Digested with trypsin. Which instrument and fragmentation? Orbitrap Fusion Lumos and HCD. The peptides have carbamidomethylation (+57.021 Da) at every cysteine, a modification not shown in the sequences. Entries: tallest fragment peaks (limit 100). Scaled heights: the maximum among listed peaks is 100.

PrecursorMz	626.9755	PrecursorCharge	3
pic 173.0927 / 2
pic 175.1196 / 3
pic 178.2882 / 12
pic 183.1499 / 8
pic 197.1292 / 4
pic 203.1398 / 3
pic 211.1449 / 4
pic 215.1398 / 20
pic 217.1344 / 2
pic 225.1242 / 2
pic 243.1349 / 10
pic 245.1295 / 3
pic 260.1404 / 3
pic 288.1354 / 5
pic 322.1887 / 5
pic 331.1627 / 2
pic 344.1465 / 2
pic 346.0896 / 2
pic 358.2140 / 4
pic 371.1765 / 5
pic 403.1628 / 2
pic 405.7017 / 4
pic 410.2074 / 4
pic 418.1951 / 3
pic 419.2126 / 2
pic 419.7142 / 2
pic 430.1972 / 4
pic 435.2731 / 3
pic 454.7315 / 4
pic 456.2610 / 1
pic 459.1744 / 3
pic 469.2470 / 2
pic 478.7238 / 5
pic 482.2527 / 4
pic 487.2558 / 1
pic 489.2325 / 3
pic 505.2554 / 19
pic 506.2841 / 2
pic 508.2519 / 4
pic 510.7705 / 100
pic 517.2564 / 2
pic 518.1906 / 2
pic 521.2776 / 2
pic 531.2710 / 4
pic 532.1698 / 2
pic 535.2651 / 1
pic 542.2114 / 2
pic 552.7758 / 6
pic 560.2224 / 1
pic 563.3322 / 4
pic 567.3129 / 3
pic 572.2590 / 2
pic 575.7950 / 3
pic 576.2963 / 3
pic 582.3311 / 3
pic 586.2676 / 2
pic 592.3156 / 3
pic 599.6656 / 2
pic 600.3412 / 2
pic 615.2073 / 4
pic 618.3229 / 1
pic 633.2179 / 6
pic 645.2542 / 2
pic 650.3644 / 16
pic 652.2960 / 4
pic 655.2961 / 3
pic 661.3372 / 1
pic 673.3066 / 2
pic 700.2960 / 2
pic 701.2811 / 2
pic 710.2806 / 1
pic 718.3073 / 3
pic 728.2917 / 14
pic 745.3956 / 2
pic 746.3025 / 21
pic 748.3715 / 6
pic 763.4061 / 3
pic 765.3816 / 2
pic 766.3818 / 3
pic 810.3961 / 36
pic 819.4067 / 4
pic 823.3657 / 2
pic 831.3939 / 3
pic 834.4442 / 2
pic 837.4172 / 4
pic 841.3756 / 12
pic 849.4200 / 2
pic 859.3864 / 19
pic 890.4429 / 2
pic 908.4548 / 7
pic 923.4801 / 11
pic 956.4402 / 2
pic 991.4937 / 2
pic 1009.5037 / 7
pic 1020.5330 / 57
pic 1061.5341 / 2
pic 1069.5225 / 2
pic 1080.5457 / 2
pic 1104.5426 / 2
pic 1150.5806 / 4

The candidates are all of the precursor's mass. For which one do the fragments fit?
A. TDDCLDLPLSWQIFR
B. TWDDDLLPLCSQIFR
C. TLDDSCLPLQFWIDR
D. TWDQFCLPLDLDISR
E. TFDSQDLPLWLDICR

Candidate B, TWDDDLLPLCSQIFR.

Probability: 0.99
Matched peaks: y(8)²⁺ (510.7705); y(8) (1020.5330); y(6) (810.3961); b(6) (746.3025); b(7) (859.3864); y(5) (650.3644); b(6)-H2O (728.2917); b(7)-H2O (841.3756); y(7) (923.4801); internal LP-CO (183.1499); b(5) (633.2179); y(2) (322.1887); b(2) (288.1354); internal PLC (371.1765); internal LP (211.1449); b(5)-H2O (615.2073); y(6)²⁺ (405.7017); y(4) (563.3322); y(9)²⁺ (567.3129); y(3) (435.2731); a(2) (260.1404); y(1) (175.1196); a(6) (718.3073); internal DDDL (459.1744); a(7) (831.3939); internal DDD (346.0896); b(4) (518.1906); internal WDDD (532.1698); b(3) (403.1628); b(8) (956.4402); b(9) (1069.5225); internal DDL (344.1465); internal PLCSQ (586.2676)